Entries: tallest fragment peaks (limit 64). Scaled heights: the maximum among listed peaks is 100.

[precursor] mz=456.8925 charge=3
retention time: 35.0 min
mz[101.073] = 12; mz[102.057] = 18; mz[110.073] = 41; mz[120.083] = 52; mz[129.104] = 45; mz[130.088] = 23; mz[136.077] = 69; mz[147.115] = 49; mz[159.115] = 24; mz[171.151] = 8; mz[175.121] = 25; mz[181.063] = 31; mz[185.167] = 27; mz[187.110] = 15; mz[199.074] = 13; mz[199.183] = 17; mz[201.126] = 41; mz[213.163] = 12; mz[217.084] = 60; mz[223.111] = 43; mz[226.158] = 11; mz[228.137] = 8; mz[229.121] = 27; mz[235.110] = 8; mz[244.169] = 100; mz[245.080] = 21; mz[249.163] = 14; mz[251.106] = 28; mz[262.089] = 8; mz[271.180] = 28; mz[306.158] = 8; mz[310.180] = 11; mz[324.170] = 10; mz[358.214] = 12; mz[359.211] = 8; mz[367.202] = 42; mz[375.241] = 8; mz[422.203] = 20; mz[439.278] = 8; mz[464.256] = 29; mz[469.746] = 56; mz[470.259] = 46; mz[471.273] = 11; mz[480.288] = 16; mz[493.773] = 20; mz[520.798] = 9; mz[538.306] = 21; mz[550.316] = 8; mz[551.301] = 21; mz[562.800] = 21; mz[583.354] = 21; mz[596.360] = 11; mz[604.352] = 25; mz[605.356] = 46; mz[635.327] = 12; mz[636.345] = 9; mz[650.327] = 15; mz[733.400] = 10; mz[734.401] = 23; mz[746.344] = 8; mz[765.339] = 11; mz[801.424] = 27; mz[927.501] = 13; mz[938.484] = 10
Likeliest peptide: DESVHGTYIGYK
Confidence: 0.99
Mods: none
Chemical formula: C61H89N15O21
Monoisotopic mass: 1367.6357 Da
Precursor mass error: +14.5 ppm
Matched intensity: 35%
Bond coverage: 7 of 11
Interpreted peaks: 147.115 (y1), 310.180 (y2), 367.202 (y3), 480.288 (y4), 801.424 (y7), 938.484 (y8), 469.746 (y8++), 562.800 (y10++), 245.080 (b2), 129.104 (y1-H2O), 130.088 (y1-NH3), 217.084 (a2), 306.158 (internal-SVH-H2O), 324.170 (internal-SVH), 102.057 (imm E), 110.073 (imm H), 136.077 (imm Y)

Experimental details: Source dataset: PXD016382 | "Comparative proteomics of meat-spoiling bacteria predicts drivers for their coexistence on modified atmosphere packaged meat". Sample details: material: bacterial cells; medium: meat simulation medium; time: exponential growth phase. Proteins were proteolysed with trypsin. Note that the data were acquired on Q Exactive HF-X with HCD fragmentation.